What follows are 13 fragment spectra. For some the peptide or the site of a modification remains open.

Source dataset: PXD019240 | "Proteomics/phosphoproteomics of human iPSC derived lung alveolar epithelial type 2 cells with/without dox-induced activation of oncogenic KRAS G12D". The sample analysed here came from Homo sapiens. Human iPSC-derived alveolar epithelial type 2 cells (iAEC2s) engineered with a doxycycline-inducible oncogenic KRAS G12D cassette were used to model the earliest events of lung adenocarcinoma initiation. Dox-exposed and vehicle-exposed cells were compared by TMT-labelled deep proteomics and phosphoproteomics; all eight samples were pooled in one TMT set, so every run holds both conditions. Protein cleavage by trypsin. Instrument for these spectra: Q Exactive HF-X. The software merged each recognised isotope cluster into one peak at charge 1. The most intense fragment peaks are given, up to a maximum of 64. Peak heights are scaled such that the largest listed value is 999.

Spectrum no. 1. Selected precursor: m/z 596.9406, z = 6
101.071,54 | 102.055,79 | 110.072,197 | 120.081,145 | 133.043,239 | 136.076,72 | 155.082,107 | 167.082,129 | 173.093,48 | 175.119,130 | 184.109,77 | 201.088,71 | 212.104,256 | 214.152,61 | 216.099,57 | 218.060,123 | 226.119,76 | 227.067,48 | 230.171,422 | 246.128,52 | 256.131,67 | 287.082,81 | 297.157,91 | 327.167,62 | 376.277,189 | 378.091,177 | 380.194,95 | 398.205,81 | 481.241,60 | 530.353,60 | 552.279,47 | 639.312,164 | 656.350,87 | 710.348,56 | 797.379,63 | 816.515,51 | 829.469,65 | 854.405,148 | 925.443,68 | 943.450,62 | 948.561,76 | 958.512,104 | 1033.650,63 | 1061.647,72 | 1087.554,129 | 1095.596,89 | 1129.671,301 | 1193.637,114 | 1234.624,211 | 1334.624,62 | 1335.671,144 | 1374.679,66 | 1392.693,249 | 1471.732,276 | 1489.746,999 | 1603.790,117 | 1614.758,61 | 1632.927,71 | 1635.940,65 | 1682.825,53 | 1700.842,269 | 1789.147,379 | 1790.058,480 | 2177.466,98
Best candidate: TPGAATASASGAAEDGAC[+57.0215]GC[+57.0215]LPNPGTFEEC[+57.0215]HRK[+229.1629]
Match confidence: 0.90
Could also be: n/a
Peak annotations:
376.277 → y1
829.469 → y4
958.512 → y5
1087.554 → y6
1234.624 → y7
1335.671 → y8
1392.693 → y9
1489.746 → y10
1603.790 → y11
1700.842 → y12
256.131 → b3
327.167 → b4
398.205 → b5
943.450 → b12
1374.679 → y9-H2O
1471.732 → y10-H2O
1682.825 → y12-H2O
380.194 → b5-H2O
481.241 → b6-H2O
552.279 → b7-H2O
639.312 → b8-H2O
710.348 → b9-H2O
797.379 → b10-H2O
854.405 → b11-H2O
925.443 → b12-H2O
155.082 → internal-PG
173.093 → internal-AT
184.109 → internal-PN-CO
201.088 → internal-AE
212.104 → internal-PN
216.099 → internal-ASG
218.060 → internal-C[+57.0215]G
226.119 → internal-PGA
297.157 → internal-PGAA
378.091 → internal-C[+57.0215]GC[+57.0215]
102.055 → immonium E
110.072 → immonium H
120.081 → immonium F
133.043 → immonium C(cam)
230.171 → cleaved tag

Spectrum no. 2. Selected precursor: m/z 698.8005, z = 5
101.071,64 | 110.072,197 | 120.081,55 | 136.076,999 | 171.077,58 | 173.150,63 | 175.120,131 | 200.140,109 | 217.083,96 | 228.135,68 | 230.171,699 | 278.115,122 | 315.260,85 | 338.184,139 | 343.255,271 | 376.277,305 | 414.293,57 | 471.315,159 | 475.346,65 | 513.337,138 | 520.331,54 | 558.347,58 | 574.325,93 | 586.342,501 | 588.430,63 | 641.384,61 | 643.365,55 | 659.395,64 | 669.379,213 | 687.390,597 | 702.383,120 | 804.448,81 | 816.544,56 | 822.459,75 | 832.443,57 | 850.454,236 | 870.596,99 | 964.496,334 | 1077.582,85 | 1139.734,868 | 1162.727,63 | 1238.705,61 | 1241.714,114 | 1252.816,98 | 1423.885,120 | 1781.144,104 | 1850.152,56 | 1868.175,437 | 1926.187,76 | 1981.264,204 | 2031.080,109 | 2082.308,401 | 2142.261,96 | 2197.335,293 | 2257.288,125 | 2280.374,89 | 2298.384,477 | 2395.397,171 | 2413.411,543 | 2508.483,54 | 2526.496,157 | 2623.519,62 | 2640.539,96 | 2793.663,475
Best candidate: [+229.1629]-LQDTYNLDTDTISK[+229.1629]GNLP[+15.9949]GVK[+229.1629]HK[+229.1629]
Match confidence: 0.70
Could also be: n/a
Peak annotations:
376.277 → y1
513.337 → y2
870.596 → y3
1139.734 → y6
1252.816 → y7
1423.885 → y9
1781.144 → y10
1868.175 → y11
1981.264 → y12
2082.308 → y13
2197.335 → y14
2298.384 → y15
2413.411 → y16
2526.496 → y17
2640.539 → y18
343.255 → b1
471.315 → b2
586.342 → b3
687.390 → b4
850.454 → b5
964.496 → b6
1077.582 → b7
1850.152 → y11-H2O
2280.374 → y15-H2O
2395.397 → y16-H2O
2508.483 → y17-H2O
2623.519 → y18-NH3
669.379 → b4-H2O
832.443 → b5-H2O
315.260 → a1
558.347 → a3
659.395 → a4
822.459 → a5
171.077 → internal-P[+15.9949]G
200.140 → internal-NL-CO
217.083 → internal-DT
228.135 → internal-NL
278.115 → internal-YN
101.071 → immonium Q
110.072 → immonium H
136.076 → immonium Y
230.171 → cleaved tag

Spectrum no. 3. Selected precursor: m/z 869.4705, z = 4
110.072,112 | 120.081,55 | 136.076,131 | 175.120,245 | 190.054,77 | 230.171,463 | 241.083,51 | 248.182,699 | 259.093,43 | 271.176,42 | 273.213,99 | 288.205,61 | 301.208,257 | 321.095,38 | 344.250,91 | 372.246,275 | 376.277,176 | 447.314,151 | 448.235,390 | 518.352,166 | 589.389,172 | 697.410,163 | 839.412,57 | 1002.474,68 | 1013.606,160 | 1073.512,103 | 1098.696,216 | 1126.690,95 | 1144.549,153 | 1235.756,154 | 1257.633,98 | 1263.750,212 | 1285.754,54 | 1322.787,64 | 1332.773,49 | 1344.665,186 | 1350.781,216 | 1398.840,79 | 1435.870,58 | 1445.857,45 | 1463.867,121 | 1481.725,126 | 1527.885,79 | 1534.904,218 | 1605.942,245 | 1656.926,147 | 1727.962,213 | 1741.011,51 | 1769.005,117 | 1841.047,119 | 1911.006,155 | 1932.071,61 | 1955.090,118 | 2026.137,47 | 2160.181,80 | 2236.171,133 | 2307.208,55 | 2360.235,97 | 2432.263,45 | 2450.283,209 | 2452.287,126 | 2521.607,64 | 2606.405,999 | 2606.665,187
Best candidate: [+229.1629]-LEAEK[+229.1629]QQLEEALNASQEEEGSLAAAK[+229.1629] picked at isotope +1
Match confidence: 0.90
Could also be: n/a
Peak annotations:
376.277 → y1
447.314 → y2
518.352 → y3
589.389 → y4
1285.754 → b7
1398.840 → b8
1527.885 → b9
1656.926 → b10
1727.962 → b11
1841.047 → b12
1955.090 → b13
2026.137 → b14
230.171 → cleaved tag

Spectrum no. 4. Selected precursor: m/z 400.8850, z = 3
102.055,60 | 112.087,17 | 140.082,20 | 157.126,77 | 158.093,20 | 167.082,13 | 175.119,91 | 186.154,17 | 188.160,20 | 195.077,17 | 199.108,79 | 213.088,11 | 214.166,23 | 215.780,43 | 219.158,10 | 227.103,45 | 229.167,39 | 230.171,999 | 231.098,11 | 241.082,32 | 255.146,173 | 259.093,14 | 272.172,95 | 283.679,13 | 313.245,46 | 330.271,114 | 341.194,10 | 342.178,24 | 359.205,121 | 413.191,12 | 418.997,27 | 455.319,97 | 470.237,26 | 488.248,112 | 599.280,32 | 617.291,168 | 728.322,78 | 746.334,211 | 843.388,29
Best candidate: K[+229.1629]PEEESPR
Match confidence: 0.90
Could also be: [+229.1629]-KPEEESPR, probability 0.05
Same sequence; the site is what is uncertain.
Peak annotations for the leading candidate:
175.119 → y1
272.172 → y2
359.205 → y3
488.248 → y4
617.291 → y5
746.334 → y6
843.388 → y7
455.319 → b2
158.093 → y1-NH3
255.146 → y2-NH3
341.194 → y3-H2O
342.178 → y3-NH3
470.237 → y4-H2O
599.280 → y5-H2O
728.322 → y6-H2O
413.191 → y7-H2O(2+)
219.158 → b2-H2O(2+)
283.679 → b3-H2O(2+)
330.271 → a1
199.108 → internal-PE-CO
227.103 → internal-PE
231.098 → internal-EE-CO
241.082 → internal-EE-H2O
259.093 → internal-EE
102.055 → immonium E
112.087 → immonium R-NH3
230.171 → cleaved tag

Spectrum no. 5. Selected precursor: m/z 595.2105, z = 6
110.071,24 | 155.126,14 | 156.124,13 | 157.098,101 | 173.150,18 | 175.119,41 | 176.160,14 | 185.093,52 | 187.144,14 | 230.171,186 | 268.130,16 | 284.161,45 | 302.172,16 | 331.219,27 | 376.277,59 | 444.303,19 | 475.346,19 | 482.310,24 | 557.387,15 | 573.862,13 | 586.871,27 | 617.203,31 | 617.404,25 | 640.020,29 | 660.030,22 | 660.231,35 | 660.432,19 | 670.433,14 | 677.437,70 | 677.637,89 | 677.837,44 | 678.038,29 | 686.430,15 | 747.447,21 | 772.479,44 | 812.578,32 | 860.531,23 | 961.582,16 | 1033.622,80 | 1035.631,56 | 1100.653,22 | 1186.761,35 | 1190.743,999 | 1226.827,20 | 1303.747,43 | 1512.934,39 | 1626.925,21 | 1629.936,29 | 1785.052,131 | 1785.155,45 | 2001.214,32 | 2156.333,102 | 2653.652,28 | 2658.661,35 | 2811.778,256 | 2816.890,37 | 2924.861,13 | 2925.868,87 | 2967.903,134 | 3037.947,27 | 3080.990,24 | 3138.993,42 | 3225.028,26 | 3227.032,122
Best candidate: SPSTLLPK[+229.1629]K[+229.1629]PTAIK[+229.1629]TEGK[+229.1629]PAEVK[+229.1629]
Match confidence: 0.90
Could also be: n/a
Peak annotations:
376.277 → y1
475.346 → y2
772.479 → y5
1186.761 → y7
2156.333 → y14
2967.903 → y17
3080.990 → y18
185.093 → b2
1190.743 → b16(2+)
157.098 → a2
284.161 → internal-STL-H2O
302.172 → internal-STL
812.578 → internal-PK[+229.1629]K[+229.1629]
230.171 → cleaved tag

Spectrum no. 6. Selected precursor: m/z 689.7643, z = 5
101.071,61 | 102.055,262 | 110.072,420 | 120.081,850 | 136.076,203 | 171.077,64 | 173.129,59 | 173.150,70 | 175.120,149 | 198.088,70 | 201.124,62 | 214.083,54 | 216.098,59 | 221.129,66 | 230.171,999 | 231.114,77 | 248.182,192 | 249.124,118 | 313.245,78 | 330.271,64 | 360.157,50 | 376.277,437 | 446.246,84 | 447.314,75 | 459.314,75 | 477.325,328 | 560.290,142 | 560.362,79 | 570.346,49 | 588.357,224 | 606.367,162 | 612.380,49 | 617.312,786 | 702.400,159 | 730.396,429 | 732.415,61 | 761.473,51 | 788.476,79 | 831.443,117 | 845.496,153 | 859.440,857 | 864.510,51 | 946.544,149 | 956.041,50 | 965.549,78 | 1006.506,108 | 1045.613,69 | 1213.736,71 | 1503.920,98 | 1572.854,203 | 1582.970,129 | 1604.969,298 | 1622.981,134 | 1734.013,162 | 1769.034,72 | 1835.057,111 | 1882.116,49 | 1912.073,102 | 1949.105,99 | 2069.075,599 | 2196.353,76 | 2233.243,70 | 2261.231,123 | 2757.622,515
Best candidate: unknown

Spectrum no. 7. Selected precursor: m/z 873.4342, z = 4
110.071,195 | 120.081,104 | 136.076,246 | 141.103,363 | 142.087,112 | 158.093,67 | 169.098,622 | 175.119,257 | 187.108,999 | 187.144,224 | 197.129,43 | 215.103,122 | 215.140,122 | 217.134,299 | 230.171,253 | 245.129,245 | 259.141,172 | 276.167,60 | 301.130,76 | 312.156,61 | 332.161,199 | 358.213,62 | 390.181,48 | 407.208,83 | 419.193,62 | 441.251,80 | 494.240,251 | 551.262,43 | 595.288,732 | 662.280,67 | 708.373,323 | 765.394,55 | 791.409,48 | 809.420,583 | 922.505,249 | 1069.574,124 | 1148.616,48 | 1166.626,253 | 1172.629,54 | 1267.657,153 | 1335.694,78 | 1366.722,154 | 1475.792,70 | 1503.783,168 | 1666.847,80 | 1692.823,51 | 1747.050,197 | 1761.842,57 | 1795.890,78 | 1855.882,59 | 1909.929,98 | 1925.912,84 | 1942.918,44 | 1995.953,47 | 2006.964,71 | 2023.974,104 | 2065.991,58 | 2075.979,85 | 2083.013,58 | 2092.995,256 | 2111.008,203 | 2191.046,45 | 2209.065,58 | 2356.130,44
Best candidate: DVPAYSQDTFK[+229.1629]VHYENNSPFLTITSMTR
Match confidence: 0.90
Could also be: n/a
Peak annotations:
175.119 → y1
276.167 → y2
407.208 → y3
494.240 → y4
595.288 → y5
708.373 → y6
809.420 → y7
922.505 → y8
1069.574 → y9
1166.626 → y10
215.103 → b2
312.156 → b3
158.093 → y1-NH3
259.141 → y2-NH3
390.181 → y3-NH3
791.409 → y7-H2O
1148.616 → y10-H2O
187.108 → a2
141.103 → internal-PA-CO
169.098 → internal-PA
187.144 → internal-LT-CO
197.129 → internal-VP
215.140 → internal-LT
217.134 → internal-PF-CO
245.129 → internal-PF
301.130 → internal-HY
332.161 → internal-PAY
358.213 → internal-PFL
419.193 → internal-PAYS
662.280 → internal-PAYSQD
110.071 → immonium H
120.081 → immonium F
136.076 → immonium Y
230.171 → cleaved tag

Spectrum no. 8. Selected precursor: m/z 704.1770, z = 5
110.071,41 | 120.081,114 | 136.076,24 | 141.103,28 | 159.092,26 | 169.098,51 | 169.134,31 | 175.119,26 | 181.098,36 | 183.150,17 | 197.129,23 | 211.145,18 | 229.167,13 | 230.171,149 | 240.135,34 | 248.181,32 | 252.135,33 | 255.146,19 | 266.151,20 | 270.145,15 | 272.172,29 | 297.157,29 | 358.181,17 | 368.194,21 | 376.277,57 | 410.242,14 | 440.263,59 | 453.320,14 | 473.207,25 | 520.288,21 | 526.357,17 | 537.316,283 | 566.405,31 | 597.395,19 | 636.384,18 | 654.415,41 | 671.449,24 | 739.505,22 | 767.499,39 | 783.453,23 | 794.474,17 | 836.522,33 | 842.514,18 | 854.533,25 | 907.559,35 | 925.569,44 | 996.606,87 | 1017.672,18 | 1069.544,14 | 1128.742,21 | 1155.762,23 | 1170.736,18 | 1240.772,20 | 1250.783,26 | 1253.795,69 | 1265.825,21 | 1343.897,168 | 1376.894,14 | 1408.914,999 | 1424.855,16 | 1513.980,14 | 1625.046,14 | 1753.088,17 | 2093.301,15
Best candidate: K[+229.1629]PAAGLSAAPVPTAPAAGAPLM[+15.9949]DFGNDFVPPAPR
Match confidence: 0.50
Could also be: [+229.1629]-KPAAGLSAAPVPTAPAAGAPLM[+15.9949]DFGNDFVPPAPR, probability 0.35
Same sequence; the site is what is uncertain.
Peak annotations for the leading candidate:
175.119 → y1
272.172 → y2
440.263 → y4
537.316 → y5
636.384 → y6
783.453 → y7
1069.544 → y10
526.357 → b3
597.395 → b4
654.415 → b5
767.499 → b6
854.533 → b7
925.569 → b8
996.606 → b9
255.146 → y2-NH3
520.288 → y5-NH3
836.522 → b7-H2O
907.559 → b8-H2O
739.505 → a6
240.135 → internal-PAA
252.135 → internal-PTA-H2O
266.151 → internal-PPA
270.145 → internal-PTA
297.157 → internal-PAAG
358.181 → internal-PLM[+15.9949]
368.194 → internal-PAAGA
410.242 → internal-PAAGL
473.207 → internal-PLM[+15.9949]D
120.081 → immonium F
230.171 → cleaved tag

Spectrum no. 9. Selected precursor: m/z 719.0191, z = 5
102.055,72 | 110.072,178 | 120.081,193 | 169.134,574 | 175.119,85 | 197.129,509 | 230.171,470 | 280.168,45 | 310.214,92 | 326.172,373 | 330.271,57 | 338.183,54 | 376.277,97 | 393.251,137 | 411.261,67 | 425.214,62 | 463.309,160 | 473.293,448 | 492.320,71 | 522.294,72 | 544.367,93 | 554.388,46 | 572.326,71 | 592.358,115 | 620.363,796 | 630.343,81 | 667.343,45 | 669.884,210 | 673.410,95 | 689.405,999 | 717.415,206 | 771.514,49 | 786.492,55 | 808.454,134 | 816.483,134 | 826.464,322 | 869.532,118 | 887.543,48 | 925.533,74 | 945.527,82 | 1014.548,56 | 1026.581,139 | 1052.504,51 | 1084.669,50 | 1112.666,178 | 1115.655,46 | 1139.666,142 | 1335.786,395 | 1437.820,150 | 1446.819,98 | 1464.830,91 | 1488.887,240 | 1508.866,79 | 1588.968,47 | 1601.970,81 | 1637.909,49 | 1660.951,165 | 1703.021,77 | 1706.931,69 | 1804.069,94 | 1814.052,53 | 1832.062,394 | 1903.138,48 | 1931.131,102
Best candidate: K[+229.1629]DFPVESVK[+229.1629]LTEVPVEPVLTVHPESK[+229.1629]
Match confidence: 0.95
Could also be: n/a
Peak annotations:
376.277 → y1
463.309 → y2
592.358 → y3
689.405 → y4
826.464 → y5
925.533 → y6
1026.581 → y7
1139.666 → y8
1335.786 → y10
1464.830 → y11
1660.951 → y13
473.293 → b2
620.363 → b3
717.415 → b4
816.483 → b5
945.527 → b6
1488.887 → b9
1601.970 → b10
1703.021 → b11
1832.062 → b12
1931.131 → b13
808.454 → y5-H2O
1446.819 → y11-H2O
1014.548 → b7-H2O
1814.052 → b12-H2O
330.271 → a1
1804.069 → a12
1903.138 → a13
169.134 → internal-PV-CO
197.129 → internal-PV
310.214 → internal-PVL
326.172 → internal-PVE
338.183 → internal-TVH
411.261 → internal-PVLT
522.294 → internal-PVEPV
544.367 → internal-SVK[+229.1629]
673.410 → internal-ESVK[+229.1629]
869.532 → internal-PVESVK[+229.1629]
102.055 → immonium E
110.072 → immonium H
120.081 → immonium F
230.171 → cleaved tag

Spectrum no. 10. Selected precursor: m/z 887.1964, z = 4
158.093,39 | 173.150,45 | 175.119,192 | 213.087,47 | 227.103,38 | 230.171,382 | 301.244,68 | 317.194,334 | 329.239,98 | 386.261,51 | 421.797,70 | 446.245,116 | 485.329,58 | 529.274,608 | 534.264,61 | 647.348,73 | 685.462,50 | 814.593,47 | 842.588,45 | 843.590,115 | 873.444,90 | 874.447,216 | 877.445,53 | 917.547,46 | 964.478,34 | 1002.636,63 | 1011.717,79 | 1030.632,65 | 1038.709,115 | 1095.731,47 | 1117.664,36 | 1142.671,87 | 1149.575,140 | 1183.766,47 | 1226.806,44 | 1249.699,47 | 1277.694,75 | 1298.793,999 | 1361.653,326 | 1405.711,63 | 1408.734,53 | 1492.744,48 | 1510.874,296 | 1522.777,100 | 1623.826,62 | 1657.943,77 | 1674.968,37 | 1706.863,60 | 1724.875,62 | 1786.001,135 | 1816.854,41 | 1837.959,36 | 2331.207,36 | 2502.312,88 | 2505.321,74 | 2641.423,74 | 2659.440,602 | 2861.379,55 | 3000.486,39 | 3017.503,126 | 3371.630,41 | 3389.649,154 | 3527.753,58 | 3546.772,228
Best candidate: [+229.1629]-TN[+0.9840]GK[+229.1629]GISC[+57.0215]MNTTLSESPFK[+229.1629]C[+57.0215]DPDAAR
Match confidence: 0.98
Could also be: n/a
Peak annotations:
175.119 → y1
317.194 → y3
529.274 → y5
1405.711 → y10
1492.744 → y11
446.245 → b2
917.547 → b5
1030.632 → b6
1117.664 → b7
1277.694 → b8
1408.734 → b9
1522.777 → b10
1623.826 → b11
1724.875 → b12
1837.959 → b13
3017.503 → b21
3371.630 → b25
158.093 → y1-NH3
1706.863 → b12-H2O
3000.486 → b21-NH3
1002.636 → a6
1249.699 → a8
877.445 → internal-PFK[+229.1629]C[+57.0215]D
230.171 → cleaved tag

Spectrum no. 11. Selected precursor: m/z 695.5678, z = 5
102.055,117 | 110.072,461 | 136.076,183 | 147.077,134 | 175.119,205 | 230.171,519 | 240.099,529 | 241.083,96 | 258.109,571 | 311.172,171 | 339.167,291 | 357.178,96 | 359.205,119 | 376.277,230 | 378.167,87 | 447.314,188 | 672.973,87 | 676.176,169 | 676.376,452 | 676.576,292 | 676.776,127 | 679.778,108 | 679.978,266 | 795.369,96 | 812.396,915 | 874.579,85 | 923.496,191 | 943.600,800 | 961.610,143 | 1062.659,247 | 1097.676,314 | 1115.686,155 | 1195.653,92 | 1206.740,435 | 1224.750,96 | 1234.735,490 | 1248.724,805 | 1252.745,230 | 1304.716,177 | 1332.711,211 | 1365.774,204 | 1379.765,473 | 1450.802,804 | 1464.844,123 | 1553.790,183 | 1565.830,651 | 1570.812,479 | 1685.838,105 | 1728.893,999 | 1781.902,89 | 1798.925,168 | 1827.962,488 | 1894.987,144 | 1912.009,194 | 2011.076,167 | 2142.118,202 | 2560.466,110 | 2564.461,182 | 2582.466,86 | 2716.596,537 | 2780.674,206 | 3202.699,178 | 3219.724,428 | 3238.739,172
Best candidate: [+229.1629]-ISSK[+229.1629]S[+79.9663]PGHMVILDQTK[+229.1629]GDHC[+57.0215]RPSR
Match confidence: 0.80
Could also be: n/a
Peak annotations:
175.119 → y1
359.205 → y3
812.396 → y6
1570.812 → y11
1685.838 → y12
1798.925 → y13
1912.009 → y14
2011.076 → y15
2142.118 → y16
874.579 → b4
1195.653 → b7
1332.711 → b8
795.369 → y6-NH3
1553.790 → y11-NH3
1781.902 → y13-NH3
1894.987 → y14-NH3
943.600 → b5-H3PO4
1097.676 → b7-H3PO4
1234.735 → b8-H3PO4
1365.774 → b9-H3PO4
1464.844 → b10-H3PO4
2564.461 → b18-H3PO4
1304.716 → a8
357.178 → internal-LDQ
110.072 → immonium H
230.171 → cleaved tag

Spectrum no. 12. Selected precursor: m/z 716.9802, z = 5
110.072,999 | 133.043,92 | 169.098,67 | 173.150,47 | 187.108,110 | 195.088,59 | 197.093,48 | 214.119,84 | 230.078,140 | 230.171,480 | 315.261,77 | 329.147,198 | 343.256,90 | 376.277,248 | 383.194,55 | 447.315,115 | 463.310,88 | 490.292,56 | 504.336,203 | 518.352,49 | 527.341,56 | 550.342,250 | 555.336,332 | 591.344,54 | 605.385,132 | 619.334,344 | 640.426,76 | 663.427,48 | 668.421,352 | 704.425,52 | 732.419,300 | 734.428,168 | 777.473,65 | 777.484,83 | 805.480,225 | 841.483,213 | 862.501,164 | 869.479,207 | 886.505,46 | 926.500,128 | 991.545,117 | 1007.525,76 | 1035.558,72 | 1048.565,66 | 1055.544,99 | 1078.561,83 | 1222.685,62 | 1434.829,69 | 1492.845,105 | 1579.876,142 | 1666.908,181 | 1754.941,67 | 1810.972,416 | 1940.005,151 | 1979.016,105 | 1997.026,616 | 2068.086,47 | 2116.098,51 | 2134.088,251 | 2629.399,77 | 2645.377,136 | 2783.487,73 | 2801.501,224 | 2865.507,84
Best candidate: VNDVC[+57.0215]TNGQDLIK[+229.1629]K[+229.1629]NNHHEENISSK[+229.1629]
Match confidence: 0.90
Could also be: n/a
Peak annotations:
376.277 → y1
463.310 → y2
550.342 → y3
663.427 → y4
777.473 → y5
1035.558 → y7
214.119 → b2
329.147 → b3
197.093 → b2-NH3
110.072 → immonium H
133.043 → immonium C(cam)
230.171 → cleaved tag

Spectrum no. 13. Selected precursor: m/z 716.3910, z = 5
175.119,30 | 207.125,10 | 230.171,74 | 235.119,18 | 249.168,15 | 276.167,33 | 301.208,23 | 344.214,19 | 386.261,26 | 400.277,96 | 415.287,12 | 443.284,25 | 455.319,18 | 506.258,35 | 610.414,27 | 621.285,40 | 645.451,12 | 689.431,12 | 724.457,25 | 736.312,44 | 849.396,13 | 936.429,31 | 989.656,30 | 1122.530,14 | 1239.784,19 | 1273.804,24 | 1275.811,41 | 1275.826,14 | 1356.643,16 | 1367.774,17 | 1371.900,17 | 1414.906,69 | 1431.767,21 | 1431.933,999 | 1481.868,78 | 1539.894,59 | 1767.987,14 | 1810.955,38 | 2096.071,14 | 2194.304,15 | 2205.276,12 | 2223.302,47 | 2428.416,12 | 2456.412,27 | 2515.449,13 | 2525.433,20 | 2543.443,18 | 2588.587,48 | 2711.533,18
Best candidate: [+229.1629]-AVPLNASK[+229.1629]QDGPMPK[+229.1629]PHSVSLN[+0.9840]DTETR
Match confidence: 0.99
Could also be: n/a
Peak annotations:
175.119 → y1
276.167 → y2
506.258 → y4
621.285 → y5
736.312 → y6
849.396 → y7
936.429 → y8
1122.530 → y10
1356.643 → y12
1810.955 → y14
2096.071 → y17
301.208 → b1
400.277 → b2
610.414 → b4
724.457 → b5
1239.784 → b8
1539.894 → b11
1767.987 → b13
2456.412 → b17
2543.443 → b18
2205.276 → b15-NH3
2525.433 → b18-H2O
2711.533 → b20-H2O
2428.416 → a17
2515.449 → a18
689.431 → internal-PK[+229.1629]PH
230.171 → cleaved tag